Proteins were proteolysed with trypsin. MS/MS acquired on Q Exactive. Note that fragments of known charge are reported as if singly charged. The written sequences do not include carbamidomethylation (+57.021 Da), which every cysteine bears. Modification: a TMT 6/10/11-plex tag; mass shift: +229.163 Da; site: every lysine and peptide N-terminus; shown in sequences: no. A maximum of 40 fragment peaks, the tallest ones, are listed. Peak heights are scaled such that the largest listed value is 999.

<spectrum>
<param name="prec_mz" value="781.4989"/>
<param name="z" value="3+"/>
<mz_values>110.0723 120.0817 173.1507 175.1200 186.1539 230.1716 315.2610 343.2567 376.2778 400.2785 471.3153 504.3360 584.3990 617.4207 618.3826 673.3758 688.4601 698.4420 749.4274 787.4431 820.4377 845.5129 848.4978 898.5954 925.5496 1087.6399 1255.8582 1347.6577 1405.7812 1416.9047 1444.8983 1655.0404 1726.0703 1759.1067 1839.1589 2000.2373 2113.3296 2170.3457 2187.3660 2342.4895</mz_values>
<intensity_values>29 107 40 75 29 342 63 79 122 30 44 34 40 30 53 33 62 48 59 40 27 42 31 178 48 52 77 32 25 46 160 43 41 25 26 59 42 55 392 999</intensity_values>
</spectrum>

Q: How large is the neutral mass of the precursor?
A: Evaluating 3 × (m/z − 1.00728) gives 2341.475 Da.

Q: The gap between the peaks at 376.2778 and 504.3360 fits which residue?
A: gap=128.0582; residue=glutamine (Q); residue mass=128.0586

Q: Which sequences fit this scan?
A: IGALNFLEKPIALQK
Estimated confidence: firm

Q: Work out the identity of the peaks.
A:
2342.4895: prec
230.1716: tag ion
898.5954: y6
1444.8983: b9
376.2778: y1
120.0817: imm. F
343.2567: b1
1255.8582: y7
315.2610: a1
688.4601: y4
2000.2373: y14
1087.6399: b8
698.4420: b5
1416.9047: a9
471.3153: b3
1655.0404: b11
845.5129: b6
1726.0703: b12
584.3990: b4
504.3360: y2
400.2785: b2
617.4207: y3
1839.1589: b13
1759.1067: y11

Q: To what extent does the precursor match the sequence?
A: Calculation gives m/z 781.4975, hence an error of +1.8 ppm.

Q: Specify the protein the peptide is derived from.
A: Response regulator (ntrX, Q0K5H1), residues 95 to 109.